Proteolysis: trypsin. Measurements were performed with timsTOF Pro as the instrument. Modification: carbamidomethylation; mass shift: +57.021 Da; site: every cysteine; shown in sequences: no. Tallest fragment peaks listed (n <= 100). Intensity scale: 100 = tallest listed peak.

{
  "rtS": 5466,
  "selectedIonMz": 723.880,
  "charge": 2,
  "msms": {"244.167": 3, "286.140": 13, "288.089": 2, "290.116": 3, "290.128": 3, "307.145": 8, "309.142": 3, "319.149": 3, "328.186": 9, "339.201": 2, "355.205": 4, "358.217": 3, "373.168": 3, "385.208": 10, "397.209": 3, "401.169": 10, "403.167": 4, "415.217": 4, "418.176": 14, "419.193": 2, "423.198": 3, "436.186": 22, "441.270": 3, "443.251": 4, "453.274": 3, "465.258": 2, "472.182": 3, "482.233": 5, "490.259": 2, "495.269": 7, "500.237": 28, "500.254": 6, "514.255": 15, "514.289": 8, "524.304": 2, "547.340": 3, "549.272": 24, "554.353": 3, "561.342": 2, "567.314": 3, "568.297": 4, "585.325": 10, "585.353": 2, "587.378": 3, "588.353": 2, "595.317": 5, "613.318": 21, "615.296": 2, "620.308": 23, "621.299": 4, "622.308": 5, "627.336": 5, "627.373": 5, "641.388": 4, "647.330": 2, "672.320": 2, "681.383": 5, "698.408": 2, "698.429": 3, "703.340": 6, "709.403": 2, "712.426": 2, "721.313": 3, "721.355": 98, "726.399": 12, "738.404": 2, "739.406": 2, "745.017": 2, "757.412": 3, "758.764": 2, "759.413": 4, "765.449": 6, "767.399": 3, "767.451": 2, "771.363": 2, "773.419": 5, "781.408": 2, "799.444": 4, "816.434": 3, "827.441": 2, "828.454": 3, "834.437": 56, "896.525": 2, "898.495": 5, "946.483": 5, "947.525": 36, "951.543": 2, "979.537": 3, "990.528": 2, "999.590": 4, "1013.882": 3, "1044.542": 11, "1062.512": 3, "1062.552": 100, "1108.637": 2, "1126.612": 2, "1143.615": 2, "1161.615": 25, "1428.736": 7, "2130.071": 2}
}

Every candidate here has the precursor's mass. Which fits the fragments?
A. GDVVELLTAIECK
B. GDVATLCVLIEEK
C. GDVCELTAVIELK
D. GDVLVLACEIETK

GDVVELLTAIECK, labeled A.

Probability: 95%
Interpreted peaks: y2 307.145 | y3 436.186 | y4 549.272 | y5 620.308 | y6 721.355 | y7 834.437 | y8 947.525 | b5 500.237 | b6 613.318 | b7 726.399 | b8 827.441 | b9 898.495 | y2-NH3 290.116 | y3-H2O 418.176 | y6-H2O 703.340 | y7-H2O 816.434 | y8-H2O++ 465.258 | b5-H2O 482.233 | b6-H2O 595.317 | a6 585.325 | a7 698.408 | internal VVE 328.186 | internal IEC 403.167 | internal TAIE 415.217 | internal VVEL 441.270